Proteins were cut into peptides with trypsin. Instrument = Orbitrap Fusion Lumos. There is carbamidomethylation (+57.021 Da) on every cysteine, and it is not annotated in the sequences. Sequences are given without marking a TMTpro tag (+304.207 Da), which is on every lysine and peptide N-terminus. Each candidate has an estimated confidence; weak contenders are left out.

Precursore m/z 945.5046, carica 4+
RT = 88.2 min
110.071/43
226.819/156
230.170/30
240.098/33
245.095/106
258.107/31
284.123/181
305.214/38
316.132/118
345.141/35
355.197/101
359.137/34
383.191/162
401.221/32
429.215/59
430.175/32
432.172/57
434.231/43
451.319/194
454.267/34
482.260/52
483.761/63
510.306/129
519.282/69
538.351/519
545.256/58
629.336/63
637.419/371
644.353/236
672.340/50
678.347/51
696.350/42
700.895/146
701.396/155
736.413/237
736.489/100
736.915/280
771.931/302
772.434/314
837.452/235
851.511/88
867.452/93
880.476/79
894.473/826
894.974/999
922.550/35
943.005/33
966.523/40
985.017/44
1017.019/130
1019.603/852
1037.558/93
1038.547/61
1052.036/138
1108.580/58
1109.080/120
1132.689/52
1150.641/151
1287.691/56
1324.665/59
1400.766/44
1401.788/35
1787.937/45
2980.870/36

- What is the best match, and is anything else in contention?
    TFAQDVALHIAAMNPM[+15.9949]AISSEQIPADVVSK	confident, 99%

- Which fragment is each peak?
  110.071: immonium H, 240.098: internal-EQ-H2O, 245.095: internal-PM[+15.9949], 258.107: internal-EQ, 284.123: internal-PAD, 305.214: cleaved tag, 316.132: internal-PM[+15.9949]A, 345.141: internal-SEQ, 359.137: internal-NPM[+15.9949], 383.191: internal-PADV, 429.215: internal-PM[+15.9949]AI, 430.175: internal-NPM[+15.9949]A, 432.172: internal-SSEQ, 451.319: y1, 482.260: internal-PADVV, 510.306: y7++, 538.351: y2, 637.419: y3, 644.353: b9++, 700.895: b10++, 701.396: b10++ isotope, 736.413: b11++, 736.489: y4, 736.915: b11++ isotope, 771.931: b12++, 772.434: b12++ isotope, 837.452: b13++, 851.511: y5, 867.452: b5, 894.473: b14++, 894.974: b14++ isotope, 922.550: y6, 943.005: b15++, 966.523: b6, 1019.603: y7, 1037.558: b7, 1052.036: b17++, 1108.580: b18++, 1109.080: b18++ isotope, 1132.689: y8, 1150.641: b8, 1287.691: b9, 1787.937: b14

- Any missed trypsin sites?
  There are none.

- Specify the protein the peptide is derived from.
  Elongation factor Ts (tsf, P61331), residues 183 to 212.

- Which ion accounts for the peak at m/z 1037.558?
  For m/z 1037.558, the assignment is b7: the first 7 residues (TFAQDVA), charge 1+.

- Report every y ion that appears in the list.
  y1, y2, y3, y4, y5, y6, y7 and y8.